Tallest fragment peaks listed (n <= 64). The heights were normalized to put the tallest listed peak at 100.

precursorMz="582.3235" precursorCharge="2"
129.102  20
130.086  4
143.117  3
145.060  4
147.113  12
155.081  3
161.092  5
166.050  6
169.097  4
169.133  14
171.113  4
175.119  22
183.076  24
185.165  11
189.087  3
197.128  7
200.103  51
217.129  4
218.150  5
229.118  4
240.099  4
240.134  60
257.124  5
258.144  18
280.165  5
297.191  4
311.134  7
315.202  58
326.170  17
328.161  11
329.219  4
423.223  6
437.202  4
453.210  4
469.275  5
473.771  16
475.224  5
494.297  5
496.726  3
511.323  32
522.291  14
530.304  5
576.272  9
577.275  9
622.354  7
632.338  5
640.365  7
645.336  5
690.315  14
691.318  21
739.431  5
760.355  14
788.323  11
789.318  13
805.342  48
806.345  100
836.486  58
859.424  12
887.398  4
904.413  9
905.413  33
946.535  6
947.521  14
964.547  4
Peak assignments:
- y8, 836.486
- y3, 315.202
- b2, 200.103
- y5, 511.323
- b2-NH3, 183.076
- y1-H2O, 129.102
- int PVE, 326.170
- y9-H2O 2+, 473.771
- int PVEPV, 522.291
- y9-NH3, 947.521
- y1, 147.113
- b3, 328.161
- y6, 640.365
- y6-H2O, 622.354
- b3-NH3, 311.134
- y9-H2O, 946.535
- int PVEP, 423.223
- y5-NH3, 494.297
- y2, 218.150
- y7, 739.431
- y1-NH3, 130.086
- y9, 964.547
- y3-H2O, 297.191
Candidate sequences:
  AQQPVEPVPAK (prob. 0.99)
Molecular formula: C52H86N14O16; Cleavages seen: 8 of 10; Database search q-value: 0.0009; Species: Marchantia polymorpha

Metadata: Sample origin: Marchantia polymorpha. Digestion: trypsin. Instrument used: Orbitrap Exploris 480. Fragmentation used: HCD.